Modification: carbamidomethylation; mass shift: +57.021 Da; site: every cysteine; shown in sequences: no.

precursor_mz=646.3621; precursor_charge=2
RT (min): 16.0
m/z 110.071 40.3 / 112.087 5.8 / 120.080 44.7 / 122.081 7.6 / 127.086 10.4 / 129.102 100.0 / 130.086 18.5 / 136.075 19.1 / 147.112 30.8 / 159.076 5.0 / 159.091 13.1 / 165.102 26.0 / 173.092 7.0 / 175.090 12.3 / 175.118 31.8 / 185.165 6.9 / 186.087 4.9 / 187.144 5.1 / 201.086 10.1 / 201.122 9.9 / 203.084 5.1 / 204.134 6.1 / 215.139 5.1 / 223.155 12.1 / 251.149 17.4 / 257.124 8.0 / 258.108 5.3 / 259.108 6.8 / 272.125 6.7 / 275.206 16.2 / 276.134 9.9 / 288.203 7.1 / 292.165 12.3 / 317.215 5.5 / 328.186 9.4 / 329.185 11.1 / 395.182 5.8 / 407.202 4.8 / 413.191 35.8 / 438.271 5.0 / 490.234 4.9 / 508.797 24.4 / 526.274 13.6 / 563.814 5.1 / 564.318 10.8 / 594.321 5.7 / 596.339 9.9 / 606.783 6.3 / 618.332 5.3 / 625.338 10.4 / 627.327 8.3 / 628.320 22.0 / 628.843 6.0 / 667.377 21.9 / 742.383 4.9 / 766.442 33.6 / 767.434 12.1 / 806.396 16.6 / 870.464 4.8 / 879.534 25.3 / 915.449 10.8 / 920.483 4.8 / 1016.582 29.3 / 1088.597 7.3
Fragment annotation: 147.112 y1 +K, 275.206 y2 +K, 438.271 y3 +Y, 596.339 y5 +GT, 667.377 y6 +A, 766.442 y7 +V, 879.534 y8 +L, 1016.582 y9 +H, 508.797 y9(2+), 276.134 b2 +FQ, 413.191 b3 +H, 526.274 b4 +L, 625.338 b5 +V, 129.102 y1-18, 130.086 y1-17, 563.814 y10-18(2+), 564.318 y10-17(2+), 259.108 b2-17, 395.182 b3-18, 159.076 internal-GT, 223.155 internal-HL-28, 251.149 internal-HL, 292.165 internal-YK, 110.071 imm. H, 120.080 imm. F, 136.075 imm. Y
Possible identities:
  FQHLVAGTYKK	very high, 99%
PTMs: none
Molecular formula: C61H94N16O15
Calculated mass: 1290.7085 Da
Explained intensity: 62%
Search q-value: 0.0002

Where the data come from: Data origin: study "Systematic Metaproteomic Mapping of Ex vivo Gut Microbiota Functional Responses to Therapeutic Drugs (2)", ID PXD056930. Conditions of this sample: organism: human gut metagenome; material: feces (ex vivo cultured gut microbiota). For digestion, trypsin was used. Instrument: Orbitrap Exploris 480, HCD.